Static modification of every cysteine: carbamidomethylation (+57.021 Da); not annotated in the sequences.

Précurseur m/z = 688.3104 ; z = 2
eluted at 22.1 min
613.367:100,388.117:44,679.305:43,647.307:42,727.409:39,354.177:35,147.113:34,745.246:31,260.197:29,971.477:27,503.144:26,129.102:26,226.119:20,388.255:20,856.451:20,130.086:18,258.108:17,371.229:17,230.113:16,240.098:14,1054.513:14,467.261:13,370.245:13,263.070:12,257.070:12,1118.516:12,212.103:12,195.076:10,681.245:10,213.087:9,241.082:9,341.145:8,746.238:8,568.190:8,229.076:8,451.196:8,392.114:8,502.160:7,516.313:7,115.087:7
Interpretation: QEM(+15.99)DENPQQLK (prob. 99%)
Modified residues: oxidation on M3; Error: -1.7 ppm; Explained intensity: 85%; Cleavages seen: 9 of 10; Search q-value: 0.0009; Organism: Homo sapiens; Measured neutral mass: 1374.606 Da
Ion assignments:
129.102,y1-H2O
130.086,y1-NH3
147.113,y1
212.103,int. NP
226.119,int. PQ
230.113,a2
240.098,b2-H2O
241.082,b2-NH3
258.108,b2
260.197,y2
263.070,int. M(+15.99)D
341.145,b3-CH4SO
354.177,int. PQQ
370.245,y3-H2O
371.229,y3-NH3
388.117,b3-NH3
388.255,y3
392.114,int. EM(+15.99)D
467.261,int. PQQL
502.160,b4-H2O
503.144,b4-NH3
516.313,y4
613.367,y5
679.305,precursor-H2O^2
727.409,y6
745.246,b6-H2O
856.451,y7
971.477,y8
1054.513,y9-CH4SO
1118.516,y9

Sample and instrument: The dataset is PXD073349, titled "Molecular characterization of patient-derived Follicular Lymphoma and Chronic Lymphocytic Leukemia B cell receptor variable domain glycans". The analysed material came from Homo sapiens. Sample details: material: B cell receptor immunoglobulin (gel band); isotype: IgM. Enzyme: trypsin. The instrument in this experiment was Orbitrap Exploris 480.